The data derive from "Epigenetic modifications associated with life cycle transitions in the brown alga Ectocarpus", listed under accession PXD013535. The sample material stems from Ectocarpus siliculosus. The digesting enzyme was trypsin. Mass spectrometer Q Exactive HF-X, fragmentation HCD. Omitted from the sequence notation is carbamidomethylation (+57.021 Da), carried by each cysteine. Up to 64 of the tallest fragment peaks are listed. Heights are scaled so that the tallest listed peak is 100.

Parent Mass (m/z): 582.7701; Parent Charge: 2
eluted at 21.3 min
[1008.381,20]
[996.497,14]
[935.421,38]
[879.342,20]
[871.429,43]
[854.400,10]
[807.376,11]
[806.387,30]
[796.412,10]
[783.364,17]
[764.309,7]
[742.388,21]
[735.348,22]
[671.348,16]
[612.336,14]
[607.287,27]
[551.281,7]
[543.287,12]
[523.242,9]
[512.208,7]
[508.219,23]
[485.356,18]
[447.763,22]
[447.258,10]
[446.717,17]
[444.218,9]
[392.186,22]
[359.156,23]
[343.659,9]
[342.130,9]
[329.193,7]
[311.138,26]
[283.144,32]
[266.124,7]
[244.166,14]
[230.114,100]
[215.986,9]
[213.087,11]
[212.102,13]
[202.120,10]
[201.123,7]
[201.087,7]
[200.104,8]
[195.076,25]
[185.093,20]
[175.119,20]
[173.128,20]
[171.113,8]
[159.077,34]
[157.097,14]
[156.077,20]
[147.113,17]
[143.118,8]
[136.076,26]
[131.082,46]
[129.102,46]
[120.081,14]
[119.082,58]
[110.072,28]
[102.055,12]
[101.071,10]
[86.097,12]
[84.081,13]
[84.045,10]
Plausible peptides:
* TQEAQVDM[Oxidation]AR: secure
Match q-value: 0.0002; Species: Ectocarpus siliculosus
Assigned peaks:
y1 175.119
y4 508.219
y5 607.287
y6 735.348
y7 806.387
y8 935.421
b2 230.114
b3 359.156
y3-CH4SO 329.193
y4-CH4SO 444.218
y5-CH4SO 543.287
y6-CH4SO 671.348
y7-CH4SO 742.388
y8-CH4SO 871.429
y9-H2O 2+ 523.242
b2-H2O 212.102
b2-NH3 213.087
b3-NH3 342.130
a2 202.120
E-H2O immonium 84.045
Q immonium 101.071
E immonium 102.055